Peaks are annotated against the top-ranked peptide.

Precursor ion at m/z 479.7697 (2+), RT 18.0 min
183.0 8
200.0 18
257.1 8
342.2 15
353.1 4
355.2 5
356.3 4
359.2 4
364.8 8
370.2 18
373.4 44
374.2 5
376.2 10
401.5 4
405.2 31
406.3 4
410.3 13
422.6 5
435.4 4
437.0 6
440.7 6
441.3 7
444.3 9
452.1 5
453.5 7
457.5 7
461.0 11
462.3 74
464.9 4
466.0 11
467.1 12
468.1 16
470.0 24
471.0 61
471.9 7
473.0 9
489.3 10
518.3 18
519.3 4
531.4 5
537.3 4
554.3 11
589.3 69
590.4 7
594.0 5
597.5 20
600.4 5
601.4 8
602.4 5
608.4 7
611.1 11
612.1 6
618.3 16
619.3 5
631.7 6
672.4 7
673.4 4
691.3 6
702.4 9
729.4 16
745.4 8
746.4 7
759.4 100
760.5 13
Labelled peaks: 405.2: y4 | 518.3: y5 | 589.3: y6 | 702.4: y7 | 759.4: y8 | 444.3: y9^2 | 200.0: b2 | 257.1: b3 | 370.2: b4 | 441.3: b5 | 554.3: b6 | 183.0: b2-NH3 | 353.1: b4-NH3 | 537.3: b6-NH3 | 342.2: a4 | 471.0: precursor-H2O^2 | 406.3: y4 iso1 | 519.3: y5 iso1 | 590.4: y6 iso1 | 760.5: y8 iso1
Leading candidate: AQGIAIGNSK (99%)
Chemical formula: C40H71N13O14
Theoretical neutral mass: 957.5243 Da
Precursor error: +0.5 ppm
Bonds covered: 6 of 9
Residues the ladder does not order: G7-K10

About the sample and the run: Protease: trypsin. How were the spectra acquired? On LTQ Orbitrap Velos, using CID. Fragment masses are of low resolution, good to about 0.5 m/z.